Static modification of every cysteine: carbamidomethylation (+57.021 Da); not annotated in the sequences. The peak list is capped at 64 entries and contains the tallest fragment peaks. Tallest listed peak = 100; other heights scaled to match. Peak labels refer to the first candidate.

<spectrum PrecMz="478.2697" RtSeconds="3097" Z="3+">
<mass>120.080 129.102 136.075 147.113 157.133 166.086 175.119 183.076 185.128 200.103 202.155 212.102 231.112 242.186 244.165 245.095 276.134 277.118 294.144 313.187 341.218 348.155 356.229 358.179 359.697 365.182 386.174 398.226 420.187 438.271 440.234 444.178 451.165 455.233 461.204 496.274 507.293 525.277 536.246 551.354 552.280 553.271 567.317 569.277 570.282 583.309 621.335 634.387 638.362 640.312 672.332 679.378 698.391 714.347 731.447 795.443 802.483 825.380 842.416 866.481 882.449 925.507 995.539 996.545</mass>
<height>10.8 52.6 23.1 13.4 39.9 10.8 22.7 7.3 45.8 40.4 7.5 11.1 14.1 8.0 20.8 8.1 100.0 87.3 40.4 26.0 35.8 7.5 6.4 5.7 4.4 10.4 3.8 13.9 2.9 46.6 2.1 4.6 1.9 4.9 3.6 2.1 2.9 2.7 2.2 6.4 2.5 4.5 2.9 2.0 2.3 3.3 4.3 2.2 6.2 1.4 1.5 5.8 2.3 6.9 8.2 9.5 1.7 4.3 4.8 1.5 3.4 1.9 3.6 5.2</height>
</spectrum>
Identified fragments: y1 147.113; y2 244.165; y3 341.218; y4 438.271; y5 551.354; y6 698.391; y7 795.443; y7 2+ 398.226; y8 866.481; b2 242.186; b3 356.229; b6 638.362; b8 882.449; b9 995.539; y1-H2O 129.102; y6-CH4SO 634.387; y7-CH4SO 731.447; y8-CH4SO 802.483; b6-NH3 621.335; b7-NH3 2+ 359.697; internal PM(+15.99)L 358.179; internal PM(+15.99)LP 455.233; internal PNAPM(+15.99)L 640.312
Interpretation: LKNPNAPM(+15.99)LPPPK [99%]
Modifications: oxidation on M8; Molecular formula: C65H109N17O17S; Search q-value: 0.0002; Observed mass: 1431.787 Da; Order not shown by the fragments: L1-K2, P4-N5

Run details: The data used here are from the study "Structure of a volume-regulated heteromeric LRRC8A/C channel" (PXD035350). The study's record names Homo sapiens and Mus musculus. The peptides come from proteins digested with trypsin. Run on Orbitrap Exploris 480.